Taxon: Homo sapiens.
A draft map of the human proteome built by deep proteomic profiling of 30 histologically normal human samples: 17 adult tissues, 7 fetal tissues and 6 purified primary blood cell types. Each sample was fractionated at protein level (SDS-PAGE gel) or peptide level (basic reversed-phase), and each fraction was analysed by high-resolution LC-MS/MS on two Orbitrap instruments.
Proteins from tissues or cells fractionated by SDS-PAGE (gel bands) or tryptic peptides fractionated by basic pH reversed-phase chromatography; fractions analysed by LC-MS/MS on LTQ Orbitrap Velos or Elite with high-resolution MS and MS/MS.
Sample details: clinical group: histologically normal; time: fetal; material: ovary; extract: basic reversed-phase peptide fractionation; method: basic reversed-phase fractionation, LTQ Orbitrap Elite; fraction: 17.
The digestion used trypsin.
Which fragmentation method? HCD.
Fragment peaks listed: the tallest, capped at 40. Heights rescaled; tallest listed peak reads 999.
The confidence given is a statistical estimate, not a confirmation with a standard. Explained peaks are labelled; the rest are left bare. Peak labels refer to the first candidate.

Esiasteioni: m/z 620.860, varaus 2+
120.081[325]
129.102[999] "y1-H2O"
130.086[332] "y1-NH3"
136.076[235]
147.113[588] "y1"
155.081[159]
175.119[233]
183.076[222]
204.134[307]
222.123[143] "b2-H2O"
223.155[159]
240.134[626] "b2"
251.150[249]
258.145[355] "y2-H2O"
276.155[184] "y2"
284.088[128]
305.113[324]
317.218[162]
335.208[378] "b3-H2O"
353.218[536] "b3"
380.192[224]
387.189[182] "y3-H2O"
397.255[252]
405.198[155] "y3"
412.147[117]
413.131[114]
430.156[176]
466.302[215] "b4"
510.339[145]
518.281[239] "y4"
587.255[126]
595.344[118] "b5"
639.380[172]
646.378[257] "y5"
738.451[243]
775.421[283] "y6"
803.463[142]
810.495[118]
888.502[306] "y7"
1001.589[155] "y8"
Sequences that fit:
#1 (pyro)-QKLLEKIEEK (0.99)
Modified residues: cyclisation to pyroglutamate on the N-terminus
Elemental formula: C56H97N13O18
Calculated mass: 1239.7075 Da
From protein: Structural maintenance of chromosomes protein 3 (SMC3, Q9UQE7)
Residues: 331-340
Taxon: Homo sapiens
Precursor neutral mass: 1239.705 Da
Order taken from the database: Q1-K2